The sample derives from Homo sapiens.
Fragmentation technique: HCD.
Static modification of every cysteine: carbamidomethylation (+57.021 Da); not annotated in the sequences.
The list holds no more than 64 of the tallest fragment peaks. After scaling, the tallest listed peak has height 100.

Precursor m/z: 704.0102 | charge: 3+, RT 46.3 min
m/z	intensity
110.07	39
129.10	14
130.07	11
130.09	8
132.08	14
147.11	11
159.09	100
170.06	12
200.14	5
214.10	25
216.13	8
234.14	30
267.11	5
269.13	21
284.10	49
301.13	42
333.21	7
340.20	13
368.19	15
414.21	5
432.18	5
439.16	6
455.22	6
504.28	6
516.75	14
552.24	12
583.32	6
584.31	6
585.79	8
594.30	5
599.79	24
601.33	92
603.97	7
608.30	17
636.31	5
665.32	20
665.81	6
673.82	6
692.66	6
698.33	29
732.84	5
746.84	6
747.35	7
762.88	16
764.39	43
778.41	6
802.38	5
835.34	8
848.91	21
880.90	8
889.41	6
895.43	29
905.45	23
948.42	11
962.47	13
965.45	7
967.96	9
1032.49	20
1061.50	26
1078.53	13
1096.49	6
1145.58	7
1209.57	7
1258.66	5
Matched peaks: [(147.11, "y1 +K"), (234.14, "y2 +S"), (333.21, "y3 +V"), (504.28, "y5 +GN"), (601.33, "y6 +P"), (764.39, "y7 +Y"), (895.43, "y8 +M"), (1032.49, "y9 +H"), (516.75, "y9 2+"), (1145.58, "y10 +L"), (1258.66, "y11 +L"), (762.88, "y13 2+ +HE"), (848.91, "y15 2+ +GD"), (905.45, "y16 2+ +L"), (603.97, "y16 3+"), (962.47, "y17 2+ +N"), (301.13, "b2 +WN"), (414.21, "b3 +L"), (965.45, "b8"), (1078.53, "b9 +L"), (608.30, "b10 2+ +H"), (673.82, "b11 2+ +M"), (889.41, "b15 2+"), (129.10, "y1-H2O"), (130.09, "y1-NH3"), (216.13, "y2-H2O"), (583.32, "y6-H2O"), (584.31, "y6-NH3"), (284.10, "b2-NH3"), (835.34, "b7-NH3"), (948.42, "b8-NH3"), (1061.50, "b9-NH3"), (599.79, "b10-NH3 2+"), (746.84, "b12-NH3 2+"), (880.90, "b15-NH3 2+"), (698.33, "precursor-NH3 3+"), (269.13, "internal-PGN"), (368.19, "internal-PGNV"), (439.16, "internal-GDHE"), (455.22, "internal-PGNVS"), (110.07, "Imm-H"), (159.09, "Imm-W")]
Likeliest peptide: WNLGDHELLHMYPGNVSK
P(correct): 0.99
Elemental formula: C95H140N26O27S
Theoretical neutral mass: 2109.0102 Da
Matched intensity: 81%
Observed mass: 2109.009 Da